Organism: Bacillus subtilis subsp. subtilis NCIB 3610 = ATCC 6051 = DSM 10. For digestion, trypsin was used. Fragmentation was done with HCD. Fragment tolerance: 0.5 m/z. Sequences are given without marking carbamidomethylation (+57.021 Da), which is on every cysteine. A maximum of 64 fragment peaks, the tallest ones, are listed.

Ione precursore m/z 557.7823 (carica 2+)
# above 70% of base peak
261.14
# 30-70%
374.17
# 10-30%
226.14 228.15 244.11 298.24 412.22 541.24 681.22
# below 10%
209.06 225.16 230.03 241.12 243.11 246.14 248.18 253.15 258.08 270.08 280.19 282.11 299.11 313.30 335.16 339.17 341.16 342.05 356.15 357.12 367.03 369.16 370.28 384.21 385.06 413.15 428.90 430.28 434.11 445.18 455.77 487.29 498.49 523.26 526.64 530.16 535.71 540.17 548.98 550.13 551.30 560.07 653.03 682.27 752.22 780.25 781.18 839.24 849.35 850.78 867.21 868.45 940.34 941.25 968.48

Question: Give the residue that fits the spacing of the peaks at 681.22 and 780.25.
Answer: A residue mass of 99.07, that of valine (V), matches the observed gap of 99.03.

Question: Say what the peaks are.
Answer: 681.22 [b5]; 248.18 [y2]; 548.98 [p-H2O^2+]; 780.25 [b6]; 335.16 [y3]; 867.21 [b7]; 849.35 [b7-H2O]; 968.48 [b8]; 369.16 [b3-H2O]; 940.34 [a8]; 781.18 [b6 isotope]; 682.27 [b5 isotope]

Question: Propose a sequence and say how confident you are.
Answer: TREYMVSTK
Chance of being right: 0.99
Other contenders: none found

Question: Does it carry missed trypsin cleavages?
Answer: No cut occurred after R2, so the count is 1.

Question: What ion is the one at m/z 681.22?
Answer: The ion at m/z 681.22 is b5, corresponding to the first 5 residues (TREYM), charge 1+.

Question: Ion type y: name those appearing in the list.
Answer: y2 and y3.

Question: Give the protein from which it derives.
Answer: Putative lipoprotein YvcA (yvcA, O06965), residues 58 to 66.